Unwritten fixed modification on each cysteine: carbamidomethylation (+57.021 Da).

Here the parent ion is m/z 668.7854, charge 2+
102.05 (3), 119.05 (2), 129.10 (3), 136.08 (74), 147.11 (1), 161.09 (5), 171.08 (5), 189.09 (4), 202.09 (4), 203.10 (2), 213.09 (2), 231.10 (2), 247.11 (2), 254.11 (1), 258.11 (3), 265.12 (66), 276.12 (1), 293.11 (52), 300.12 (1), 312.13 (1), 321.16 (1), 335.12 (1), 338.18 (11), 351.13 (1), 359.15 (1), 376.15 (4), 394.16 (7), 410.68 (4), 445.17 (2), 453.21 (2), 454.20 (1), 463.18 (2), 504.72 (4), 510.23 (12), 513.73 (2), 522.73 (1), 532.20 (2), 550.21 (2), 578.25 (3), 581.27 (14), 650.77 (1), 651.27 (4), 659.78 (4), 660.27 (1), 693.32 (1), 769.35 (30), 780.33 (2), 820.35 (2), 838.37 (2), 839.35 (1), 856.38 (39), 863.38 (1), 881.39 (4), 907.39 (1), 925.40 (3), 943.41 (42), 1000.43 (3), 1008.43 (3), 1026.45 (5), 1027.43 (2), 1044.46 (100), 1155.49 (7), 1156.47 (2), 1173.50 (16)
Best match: YETSSTSAGDRY
Conf.: near certain, 99%
Mods: none
Chemical formula: C55H81N15O24
Theoretical neutral mass: 1335.5579 Da
Precursor neutral mass: 1335.556 Da
Order not fixed by the main ion series: T6-S7
Annotation: 102.05 = immonium E, 136.08 = immonium Y, 161.09 = internal TS-CO, 171.08 = internal TS-H2O, 189.09 = internal TS, 203.10 = internal ET-CO, 213.09 = internal ET-H2O, 231.10 = internal ET, 258.11 = internal TSS-H2O, 265.12 = a2, 276.12 = internal TSS, 293.11 = b2, 321.16 = y2-NH3, 338.18 = y2, 376.15 = b3-H2O, 394.16 = b3, 453.21 = y3, 463.18 = b4-H2O, 510.23 = y4, 513.73 = y10-H2O^2, 522.73 = y10^2, 550.21 = b5-H2O, 578.25 = b11^2, 581.27 = y5, 659.78 = precursor-H2O^2, 660.27 = precursor-NH3^2, 769.35 = y7, 838.37 = y8-H2O, 839.35 = y8-NH3, 856.38 = y8, 925.40 = y9-H2O, 943.41 = y9, 1026.45 = y10-H2O, 1027.43 = y10-NH3, 1044.46 = y10, 1155.49 = b11, 1156.47 = y11-NH3, 1173.50 = y11

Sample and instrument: Sample species: Homo sapiens. MS/MS fragmentation: HCD.